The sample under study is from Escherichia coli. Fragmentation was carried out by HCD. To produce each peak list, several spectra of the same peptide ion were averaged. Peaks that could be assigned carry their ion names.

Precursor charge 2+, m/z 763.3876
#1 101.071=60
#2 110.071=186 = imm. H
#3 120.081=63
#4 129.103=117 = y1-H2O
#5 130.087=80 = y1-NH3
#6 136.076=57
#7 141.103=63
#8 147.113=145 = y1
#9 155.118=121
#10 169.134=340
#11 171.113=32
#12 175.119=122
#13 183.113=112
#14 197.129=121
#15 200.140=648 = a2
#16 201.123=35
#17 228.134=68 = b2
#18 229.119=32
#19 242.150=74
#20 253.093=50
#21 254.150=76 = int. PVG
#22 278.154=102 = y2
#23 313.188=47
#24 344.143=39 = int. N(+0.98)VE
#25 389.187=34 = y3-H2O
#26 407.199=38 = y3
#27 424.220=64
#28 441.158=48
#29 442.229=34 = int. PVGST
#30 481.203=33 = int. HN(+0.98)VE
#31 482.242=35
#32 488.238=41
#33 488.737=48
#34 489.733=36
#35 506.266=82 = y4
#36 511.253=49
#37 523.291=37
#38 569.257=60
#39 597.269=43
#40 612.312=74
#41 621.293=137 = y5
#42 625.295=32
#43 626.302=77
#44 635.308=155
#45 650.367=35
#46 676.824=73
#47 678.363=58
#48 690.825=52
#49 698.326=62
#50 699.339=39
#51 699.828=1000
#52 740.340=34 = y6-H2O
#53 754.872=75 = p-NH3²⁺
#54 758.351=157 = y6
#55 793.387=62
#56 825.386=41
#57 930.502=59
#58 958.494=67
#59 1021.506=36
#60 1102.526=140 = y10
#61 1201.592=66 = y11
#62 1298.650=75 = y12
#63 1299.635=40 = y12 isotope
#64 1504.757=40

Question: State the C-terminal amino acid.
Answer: K, that is, lysine.

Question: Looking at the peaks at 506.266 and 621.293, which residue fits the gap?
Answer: Here the gap is 115.027, a match for asparagine (N) with deamidation with its residue mass of 115.027.

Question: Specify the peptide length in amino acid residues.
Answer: 14 residues.

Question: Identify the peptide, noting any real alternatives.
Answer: NIPVGSTVHN(+0.98)VEMK (prob. 99%)

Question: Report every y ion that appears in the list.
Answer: y1, y2, y3, y4, y5, y6, y10, y11 and y12.